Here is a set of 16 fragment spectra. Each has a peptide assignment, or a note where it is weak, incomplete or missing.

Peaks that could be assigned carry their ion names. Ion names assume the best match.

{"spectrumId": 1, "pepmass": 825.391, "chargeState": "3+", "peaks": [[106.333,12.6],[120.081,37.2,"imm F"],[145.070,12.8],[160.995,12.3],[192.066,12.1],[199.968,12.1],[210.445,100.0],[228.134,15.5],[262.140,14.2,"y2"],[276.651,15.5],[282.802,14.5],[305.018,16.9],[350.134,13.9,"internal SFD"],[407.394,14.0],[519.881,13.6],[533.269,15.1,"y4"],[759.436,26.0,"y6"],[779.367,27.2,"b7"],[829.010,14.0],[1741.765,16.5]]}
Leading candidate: RSDGSYISFDENAC[+71.0371]VIIRDDK (60%)

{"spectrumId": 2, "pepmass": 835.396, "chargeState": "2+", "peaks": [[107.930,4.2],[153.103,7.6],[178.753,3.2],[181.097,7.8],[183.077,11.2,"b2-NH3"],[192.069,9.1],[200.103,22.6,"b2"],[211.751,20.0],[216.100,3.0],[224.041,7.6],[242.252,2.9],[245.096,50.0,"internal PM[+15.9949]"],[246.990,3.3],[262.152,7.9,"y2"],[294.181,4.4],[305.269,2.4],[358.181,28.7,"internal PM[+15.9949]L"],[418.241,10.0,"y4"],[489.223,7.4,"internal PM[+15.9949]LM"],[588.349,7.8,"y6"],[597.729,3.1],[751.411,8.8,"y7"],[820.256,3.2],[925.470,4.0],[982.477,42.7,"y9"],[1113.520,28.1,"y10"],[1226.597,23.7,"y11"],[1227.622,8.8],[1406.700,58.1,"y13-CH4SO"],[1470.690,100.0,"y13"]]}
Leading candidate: AQPM[+15.9949]LMGC[+71.0371]YGIGVSR (90%)

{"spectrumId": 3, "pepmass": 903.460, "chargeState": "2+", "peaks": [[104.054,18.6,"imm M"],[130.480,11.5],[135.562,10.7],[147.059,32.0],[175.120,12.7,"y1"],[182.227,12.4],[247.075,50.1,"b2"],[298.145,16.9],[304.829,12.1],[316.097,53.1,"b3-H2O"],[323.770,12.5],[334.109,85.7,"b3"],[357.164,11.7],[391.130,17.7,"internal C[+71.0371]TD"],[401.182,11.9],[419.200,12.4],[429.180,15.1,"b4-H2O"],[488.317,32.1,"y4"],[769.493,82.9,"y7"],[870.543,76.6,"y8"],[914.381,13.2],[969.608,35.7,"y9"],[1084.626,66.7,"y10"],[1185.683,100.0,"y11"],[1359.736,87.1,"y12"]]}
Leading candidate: MDSLC[+71.0371]TDVTPAIILSR (90%)

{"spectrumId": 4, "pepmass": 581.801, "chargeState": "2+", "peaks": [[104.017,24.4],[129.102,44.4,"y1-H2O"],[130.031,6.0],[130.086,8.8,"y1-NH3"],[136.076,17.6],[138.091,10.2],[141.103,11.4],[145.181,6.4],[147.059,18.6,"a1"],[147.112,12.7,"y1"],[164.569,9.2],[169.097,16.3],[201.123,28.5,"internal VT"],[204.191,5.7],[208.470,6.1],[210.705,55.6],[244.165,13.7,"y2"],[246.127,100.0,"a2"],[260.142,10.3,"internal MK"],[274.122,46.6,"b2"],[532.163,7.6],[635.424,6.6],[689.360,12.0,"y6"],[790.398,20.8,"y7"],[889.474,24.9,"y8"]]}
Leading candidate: C[+71.0371]VVTGEMKPK (90%)

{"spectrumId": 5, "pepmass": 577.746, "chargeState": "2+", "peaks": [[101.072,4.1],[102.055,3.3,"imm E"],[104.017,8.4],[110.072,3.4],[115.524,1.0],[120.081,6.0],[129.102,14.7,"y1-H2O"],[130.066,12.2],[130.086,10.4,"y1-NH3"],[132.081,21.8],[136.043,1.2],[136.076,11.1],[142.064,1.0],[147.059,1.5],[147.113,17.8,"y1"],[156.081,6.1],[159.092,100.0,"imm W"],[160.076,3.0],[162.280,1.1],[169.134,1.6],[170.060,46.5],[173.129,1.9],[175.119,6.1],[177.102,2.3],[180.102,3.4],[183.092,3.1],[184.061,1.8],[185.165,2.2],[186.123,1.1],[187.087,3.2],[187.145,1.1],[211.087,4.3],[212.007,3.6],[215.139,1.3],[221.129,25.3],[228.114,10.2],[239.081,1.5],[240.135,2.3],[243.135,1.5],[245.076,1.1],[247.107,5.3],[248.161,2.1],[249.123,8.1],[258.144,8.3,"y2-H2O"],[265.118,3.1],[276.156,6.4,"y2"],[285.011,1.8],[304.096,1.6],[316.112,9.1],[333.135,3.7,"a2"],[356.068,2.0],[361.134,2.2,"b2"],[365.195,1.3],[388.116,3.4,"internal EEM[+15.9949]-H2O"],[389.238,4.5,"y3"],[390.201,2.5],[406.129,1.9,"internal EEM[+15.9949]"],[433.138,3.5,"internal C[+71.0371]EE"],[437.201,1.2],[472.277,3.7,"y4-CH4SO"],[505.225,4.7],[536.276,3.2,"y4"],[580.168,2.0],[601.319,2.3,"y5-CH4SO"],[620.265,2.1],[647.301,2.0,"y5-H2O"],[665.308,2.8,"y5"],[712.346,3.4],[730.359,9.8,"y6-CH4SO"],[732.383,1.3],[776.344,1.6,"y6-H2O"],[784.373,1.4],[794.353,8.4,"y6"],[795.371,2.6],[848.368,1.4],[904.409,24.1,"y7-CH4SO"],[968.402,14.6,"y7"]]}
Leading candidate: WC[+71.0371]EEM[+15.9949]LEK (90%)

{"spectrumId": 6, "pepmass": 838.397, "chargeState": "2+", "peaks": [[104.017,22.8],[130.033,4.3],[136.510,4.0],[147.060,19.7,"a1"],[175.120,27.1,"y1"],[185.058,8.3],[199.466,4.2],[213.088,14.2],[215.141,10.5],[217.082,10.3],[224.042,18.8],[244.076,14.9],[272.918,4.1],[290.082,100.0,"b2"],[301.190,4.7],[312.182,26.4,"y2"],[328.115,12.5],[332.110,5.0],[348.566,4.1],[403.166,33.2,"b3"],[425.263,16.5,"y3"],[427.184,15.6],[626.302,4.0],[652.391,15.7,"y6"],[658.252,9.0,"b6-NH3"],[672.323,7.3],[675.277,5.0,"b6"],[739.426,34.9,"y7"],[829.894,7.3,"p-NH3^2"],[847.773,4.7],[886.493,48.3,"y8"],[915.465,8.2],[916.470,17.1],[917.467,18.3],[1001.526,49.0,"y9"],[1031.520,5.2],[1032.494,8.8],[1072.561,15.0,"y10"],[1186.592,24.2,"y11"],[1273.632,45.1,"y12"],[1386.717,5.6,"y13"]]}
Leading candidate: C[+71.0371]DLSNADFSGAVIHR (90%)

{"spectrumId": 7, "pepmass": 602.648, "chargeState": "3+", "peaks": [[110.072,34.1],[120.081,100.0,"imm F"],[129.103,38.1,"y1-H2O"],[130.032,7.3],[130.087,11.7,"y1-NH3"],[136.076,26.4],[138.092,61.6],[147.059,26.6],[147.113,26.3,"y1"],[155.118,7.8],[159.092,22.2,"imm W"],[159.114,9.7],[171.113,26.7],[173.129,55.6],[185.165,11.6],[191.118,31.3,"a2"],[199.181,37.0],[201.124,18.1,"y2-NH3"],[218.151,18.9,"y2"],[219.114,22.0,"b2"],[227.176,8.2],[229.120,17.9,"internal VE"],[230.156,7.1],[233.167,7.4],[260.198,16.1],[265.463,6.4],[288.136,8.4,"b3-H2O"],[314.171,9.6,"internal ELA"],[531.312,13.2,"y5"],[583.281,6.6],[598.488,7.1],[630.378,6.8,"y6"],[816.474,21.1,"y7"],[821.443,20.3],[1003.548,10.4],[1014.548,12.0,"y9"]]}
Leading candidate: FASVC[+71.0371]VNPTWVELAAK (90%)

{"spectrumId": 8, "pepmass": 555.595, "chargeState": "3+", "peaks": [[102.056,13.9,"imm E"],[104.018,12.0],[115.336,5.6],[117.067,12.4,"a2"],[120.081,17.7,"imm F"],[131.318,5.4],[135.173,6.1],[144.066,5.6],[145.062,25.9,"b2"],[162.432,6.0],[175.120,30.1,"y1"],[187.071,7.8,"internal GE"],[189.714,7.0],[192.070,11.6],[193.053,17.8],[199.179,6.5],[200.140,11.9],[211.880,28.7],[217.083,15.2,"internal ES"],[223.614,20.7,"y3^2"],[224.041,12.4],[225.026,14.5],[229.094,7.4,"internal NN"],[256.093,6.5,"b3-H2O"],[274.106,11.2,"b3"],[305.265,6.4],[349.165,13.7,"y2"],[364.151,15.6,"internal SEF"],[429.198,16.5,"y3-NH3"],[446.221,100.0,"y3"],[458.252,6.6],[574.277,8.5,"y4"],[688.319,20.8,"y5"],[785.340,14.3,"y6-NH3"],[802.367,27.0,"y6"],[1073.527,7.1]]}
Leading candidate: SGESEFLINNQPC[+71.0371]R (90%)

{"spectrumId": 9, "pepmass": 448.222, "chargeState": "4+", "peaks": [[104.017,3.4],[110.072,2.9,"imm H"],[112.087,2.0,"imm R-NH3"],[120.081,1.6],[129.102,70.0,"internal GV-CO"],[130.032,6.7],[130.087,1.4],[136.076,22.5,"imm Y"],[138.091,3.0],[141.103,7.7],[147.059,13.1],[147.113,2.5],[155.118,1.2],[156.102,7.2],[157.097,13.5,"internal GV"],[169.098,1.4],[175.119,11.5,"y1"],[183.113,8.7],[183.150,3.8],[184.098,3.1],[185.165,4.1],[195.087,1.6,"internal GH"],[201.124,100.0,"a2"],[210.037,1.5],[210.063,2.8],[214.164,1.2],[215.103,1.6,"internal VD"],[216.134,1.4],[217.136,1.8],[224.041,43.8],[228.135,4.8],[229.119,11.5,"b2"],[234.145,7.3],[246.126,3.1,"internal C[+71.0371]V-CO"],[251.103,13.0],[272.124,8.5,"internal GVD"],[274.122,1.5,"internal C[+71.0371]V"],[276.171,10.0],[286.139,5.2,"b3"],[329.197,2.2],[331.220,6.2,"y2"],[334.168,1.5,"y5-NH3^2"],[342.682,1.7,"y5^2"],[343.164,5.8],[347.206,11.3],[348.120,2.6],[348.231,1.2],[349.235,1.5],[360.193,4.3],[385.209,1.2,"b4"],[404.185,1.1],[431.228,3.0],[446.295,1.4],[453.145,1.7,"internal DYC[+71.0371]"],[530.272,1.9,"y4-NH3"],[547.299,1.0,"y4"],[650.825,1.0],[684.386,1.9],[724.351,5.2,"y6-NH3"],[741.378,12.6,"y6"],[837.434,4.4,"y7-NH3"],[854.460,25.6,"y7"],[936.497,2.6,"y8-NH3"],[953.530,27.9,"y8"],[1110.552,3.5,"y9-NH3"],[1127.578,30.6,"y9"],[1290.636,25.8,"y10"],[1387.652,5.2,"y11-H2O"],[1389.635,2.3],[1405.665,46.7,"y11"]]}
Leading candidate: DLGVDYC[+71.0371]VIGHSERR (90%)

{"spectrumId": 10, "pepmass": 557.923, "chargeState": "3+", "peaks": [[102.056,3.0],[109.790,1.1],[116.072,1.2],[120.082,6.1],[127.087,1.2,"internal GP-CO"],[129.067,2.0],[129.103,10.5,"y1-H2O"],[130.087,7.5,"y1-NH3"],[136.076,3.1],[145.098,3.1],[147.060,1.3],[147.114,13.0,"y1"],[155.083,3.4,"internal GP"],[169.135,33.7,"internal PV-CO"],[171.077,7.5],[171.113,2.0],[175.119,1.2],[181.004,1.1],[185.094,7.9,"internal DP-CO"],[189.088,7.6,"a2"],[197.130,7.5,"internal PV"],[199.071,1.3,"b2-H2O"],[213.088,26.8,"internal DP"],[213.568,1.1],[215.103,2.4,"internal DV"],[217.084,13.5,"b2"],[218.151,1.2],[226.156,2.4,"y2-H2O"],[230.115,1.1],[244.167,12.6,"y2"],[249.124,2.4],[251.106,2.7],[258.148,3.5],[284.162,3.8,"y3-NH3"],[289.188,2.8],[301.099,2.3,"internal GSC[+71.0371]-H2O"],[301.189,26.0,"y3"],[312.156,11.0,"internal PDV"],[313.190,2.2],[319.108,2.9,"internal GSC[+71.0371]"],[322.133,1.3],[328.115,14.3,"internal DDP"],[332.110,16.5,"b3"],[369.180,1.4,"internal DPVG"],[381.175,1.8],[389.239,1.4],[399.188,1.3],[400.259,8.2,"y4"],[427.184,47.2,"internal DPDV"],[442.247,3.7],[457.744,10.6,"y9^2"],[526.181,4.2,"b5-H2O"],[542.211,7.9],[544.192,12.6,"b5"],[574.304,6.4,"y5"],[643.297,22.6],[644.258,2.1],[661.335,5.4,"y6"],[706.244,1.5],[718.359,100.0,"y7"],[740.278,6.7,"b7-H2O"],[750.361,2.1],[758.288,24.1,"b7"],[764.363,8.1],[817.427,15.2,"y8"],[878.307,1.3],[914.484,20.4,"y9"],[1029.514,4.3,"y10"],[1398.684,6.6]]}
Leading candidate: TDDPDVDPVGSC[+71.0371]VGPK (90%)

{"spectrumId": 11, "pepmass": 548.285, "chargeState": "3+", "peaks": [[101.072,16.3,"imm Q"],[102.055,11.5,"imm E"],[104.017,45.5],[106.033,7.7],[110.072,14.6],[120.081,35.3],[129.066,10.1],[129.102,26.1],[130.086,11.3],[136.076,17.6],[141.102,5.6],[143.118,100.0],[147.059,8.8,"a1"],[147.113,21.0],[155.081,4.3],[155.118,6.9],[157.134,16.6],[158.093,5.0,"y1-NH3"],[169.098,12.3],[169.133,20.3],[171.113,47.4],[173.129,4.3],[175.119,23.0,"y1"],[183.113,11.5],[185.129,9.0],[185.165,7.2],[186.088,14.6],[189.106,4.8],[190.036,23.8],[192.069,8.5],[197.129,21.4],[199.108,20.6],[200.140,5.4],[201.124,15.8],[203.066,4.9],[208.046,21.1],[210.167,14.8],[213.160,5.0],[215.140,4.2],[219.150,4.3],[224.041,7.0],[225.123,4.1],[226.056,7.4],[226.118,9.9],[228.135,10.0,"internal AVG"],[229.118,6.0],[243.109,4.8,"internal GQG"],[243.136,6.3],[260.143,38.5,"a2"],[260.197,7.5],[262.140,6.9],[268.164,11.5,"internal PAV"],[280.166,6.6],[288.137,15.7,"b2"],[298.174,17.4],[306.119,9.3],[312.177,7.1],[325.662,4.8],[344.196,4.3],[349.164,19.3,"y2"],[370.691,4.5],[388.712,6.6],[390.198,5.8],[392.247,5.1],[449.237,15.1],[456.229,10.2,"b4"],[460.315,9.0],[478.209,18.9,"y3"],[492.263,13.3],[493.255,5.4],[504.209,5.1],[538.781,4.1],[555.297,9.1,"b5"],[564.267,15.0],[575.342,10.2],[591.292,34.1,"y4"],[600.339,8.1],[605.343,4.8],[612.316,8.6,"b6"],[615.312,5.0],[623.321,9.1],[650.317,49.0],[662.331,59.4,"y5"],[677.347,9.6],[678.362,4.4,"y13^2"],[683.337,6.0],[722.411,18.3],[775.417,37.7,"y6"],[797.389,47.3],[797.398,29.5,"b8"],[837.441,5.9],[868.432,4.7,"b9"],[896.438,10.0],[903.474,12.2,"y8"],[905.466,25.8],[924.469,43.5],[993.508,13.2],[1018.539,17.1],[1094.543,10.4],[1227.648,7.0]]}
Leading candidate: C[+71.0371]LPAVGQGALAIEC[+71.0371]R (90%)

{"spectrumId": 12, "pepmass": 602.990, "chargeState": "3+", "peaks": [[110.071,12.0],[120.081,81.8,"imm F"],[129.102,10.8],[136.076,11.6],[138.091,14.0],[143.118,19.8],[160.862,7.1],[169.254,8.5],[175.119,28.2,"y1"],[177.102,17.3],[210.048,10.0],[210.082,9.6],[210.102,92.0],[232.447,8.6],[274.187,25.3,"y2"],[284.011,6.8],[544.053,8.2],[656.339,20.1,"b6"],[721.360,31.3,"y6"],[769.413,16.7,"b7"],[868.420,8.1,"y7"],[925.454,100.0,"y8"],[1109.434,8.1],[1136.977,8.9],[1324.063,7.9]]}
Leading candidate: NGDKIQLIGFGNFEVR (90%)
PTMs: none | Monoisotopic mass: 1805.9424 Da | Bond coverage: 7 of 15 | Order not fixed by the main ion series: N1-Q6, G11-E14

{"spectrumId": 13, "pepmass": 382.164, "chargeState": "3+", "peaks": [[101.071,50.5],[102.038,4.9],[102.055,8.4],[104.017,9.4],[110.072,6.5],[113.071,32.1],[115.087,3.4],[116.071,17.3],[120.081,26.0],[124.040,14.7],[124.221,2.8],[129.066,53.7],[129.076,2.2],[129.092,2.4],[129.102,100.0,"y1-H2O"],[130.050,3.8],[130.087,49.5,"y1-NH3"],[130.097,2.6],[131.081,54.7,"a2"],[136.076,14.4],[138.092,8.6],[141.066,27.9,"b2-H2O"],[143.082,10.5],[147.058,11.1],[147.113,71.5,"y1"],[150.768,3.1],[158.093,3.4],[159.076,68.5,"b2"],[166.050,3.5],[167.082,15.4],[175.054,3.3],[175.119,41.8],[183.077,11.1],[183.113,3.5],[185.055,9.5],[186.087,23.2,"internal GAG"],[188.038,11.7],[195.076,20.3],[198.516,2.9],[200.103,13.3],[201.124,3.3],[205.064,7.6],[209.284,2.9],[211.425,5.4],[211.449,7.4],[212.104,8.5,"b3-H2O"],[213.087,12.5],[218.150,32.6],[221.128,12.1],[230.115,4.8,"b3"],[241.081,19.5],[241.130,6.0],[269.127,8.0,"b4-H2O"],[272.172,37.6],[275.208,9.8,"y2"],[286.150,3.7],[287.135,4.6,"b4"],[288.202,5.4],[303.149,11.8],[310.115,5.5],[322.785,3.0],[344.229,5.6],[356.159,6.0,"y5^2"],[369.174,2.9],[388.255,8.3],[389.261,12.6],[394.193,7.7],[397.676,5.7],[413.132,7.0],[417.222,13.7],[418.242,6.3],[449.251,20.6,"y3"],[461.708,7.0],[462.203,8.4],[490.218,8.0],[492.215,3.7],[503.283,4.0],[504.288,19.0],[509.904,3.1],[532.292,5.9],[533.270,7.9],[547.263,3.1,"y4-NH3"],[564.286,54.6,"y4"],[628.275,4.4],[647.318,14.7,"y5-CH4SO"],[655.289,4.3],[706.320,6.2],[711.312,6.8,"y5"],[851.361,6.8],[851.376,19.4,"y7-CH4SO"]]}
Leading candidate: TGAGM[+15.9949]M[+15.9949]DC[+71.0371]KK (90%)

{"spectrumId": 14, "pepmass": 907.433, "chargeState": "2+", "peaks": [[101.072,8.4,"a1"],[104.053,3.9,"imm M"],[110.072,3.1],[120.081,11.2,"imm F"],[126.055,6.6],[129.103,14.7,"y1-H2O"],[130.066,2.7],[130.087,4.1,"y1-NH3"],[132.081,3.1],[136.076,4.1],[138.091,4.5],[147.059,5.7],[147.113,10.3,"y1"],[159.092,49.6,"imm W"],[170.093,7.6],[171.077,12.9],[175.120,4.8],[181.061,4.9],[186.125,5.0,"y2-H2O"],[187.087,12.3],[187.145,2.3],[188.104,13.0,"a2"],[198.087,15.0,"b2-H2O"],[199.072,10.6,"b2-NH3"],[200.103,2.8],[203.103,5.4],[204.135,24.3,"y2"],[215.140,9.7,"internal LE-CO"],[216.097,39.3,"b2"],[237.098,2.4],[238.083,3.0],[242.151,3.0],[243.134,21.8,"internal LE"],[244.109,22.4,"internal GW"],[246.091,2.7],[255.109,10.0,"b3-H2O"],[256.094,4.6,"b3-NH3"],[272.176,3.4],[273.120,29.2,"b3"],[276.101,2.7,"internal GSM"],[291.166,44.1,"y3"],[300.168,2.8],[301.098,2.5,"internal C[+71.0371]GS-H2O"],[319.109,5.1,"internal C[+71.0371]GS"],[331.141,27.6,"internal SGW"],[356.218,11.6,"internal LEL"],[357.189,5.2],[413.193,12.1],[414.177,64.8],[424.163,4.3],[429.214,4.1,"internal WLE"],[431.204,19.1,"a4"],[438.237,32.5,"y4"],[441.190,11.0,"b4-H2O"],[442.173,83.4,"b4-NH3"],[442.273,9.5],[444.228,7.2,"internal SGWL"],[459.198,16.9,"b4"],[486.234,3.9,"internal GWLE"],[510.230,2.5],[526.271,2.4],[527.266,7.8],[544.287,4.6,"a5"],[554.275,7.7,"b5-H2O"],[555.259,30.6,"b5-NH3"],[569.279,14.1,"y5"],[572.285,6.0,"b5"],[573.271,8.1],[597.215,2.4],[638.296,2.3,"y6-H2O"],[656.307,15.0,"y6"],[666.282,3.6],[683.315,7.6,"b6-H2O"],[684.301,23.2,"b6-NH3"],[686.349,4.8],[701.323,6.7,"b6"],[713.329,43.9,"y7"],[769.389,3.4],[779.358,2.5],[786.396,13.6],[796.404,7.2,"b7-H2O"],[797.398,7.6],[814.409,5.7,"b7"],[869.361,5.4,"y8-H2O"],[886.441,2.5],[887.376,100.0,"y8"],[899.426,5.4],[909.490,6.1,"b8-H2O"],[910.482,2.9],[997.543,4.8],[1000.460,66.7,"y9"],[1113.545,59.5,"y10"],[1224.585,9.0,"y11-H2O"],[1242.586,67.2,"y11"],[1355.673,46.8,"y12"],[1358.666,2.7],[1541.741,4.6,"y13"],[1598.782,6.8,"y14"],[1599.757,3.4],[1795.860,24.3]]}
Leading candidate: QSGWLELIC[+71.0371]GSMFSGK (90%)

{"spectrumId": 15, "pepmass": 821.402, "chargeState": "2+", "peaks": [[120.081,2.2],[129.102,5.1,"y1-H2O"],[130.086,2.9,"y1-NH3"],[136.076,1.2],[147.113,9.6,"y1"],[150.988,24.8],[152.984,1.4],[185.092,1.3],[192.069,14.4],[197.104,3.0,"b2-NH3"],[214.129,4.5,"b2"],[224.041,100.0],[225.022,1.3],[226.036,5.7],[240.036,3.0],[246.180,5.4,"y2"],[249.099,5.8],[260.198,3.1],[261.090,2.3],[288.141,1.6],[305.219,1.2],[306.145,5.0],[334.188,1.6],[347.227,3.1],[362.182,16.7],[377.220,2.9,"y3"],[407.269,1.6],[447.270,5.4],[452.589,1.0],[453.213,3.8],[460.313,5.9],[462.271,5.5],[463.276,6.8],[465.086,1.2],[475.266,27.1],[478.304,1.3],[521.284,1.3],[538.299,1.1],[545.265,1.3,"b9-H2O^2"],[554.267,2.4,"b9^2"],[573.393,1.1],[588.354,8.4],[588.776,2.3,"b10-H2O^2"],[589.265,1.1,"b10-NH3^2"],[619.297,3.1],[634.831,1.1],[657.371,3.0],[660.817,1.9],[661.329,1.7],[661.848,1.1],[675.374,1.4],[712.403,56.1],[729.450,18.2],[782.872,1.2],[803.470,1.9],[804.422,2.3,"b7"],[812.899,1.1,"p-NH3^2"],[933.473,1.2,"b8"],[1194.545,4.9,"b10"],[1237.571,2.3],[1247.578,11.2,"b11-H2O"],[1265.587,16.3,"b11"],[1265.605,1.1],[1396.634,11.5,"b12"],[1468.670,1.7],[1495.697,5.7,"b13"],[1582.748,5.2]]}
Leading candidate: GRPGWHIEC[+71.0371]SAMVK (90%)

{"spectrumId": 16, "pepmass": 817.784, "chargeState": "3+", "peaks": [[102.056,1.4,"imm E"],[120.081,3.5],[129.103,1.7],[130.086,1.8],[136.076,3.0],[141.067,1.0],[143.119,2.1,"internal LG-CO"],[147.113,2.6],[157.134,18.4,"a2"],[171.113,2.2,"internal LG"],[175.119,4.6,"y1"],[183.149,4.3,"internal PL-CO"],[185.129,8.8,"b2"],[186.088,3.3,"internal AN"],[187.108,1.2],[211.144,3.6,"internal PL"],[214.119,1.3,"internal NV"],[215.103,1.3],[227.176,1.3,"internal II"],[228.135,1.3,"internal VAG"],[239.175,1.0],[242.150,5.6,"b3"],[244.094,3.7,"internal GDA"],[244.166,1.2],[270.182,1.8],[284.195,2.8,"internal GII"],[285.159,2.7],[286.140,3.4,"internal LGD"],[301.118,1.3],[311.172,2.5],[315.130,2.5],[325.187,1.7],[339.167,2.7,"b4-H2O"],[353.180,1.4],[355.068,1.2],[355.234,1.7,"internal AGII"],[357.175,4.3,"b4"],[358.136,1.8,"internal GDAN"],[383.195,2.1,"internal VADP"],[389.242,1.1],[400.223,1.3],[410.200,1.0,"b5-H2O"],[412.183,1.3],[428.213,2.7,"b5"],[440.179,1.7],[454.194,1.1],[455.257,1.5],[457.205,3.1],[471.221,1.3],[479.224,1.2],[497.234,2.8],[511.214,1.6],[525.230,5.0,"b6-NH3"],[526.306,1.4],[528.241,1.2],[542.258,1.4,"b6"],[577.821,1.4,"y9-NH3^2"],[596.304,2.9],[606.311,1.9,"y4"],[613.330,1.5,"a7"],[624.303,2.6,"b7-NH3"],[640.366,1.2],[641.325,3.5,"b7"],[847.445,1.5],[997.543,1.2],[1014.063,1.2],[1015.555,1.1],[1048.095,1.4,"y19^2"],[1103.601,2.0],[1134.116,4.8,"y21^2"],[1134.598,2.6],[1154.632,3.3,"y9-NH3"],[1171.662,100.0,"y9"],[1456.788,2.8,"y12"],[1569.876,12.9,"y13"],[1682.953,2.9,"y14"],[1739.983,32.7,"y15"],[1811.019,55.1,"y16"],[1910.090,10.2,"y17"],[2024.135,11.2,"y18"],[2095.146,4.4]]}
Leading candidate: ALGDANVAGIIVADPLIIETC[+71.0371]RR (90%)

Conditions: Organism(s): Bacillus subtilis subsp. subtilis str. 168. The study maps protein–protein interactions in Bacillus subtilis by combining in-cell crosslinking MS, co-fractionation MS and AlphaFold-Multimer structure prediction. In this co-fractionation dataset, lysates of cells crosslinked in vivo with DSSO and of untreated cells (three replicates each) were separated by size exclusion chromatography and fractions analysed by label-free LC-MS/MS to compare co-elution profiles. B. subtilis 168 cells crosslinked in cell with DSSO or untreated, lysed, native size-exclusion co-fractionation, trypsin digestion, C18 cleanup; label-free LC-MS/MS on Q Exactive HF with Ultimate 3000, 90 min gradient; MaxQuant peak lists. The peptides result from digestion with trypsin.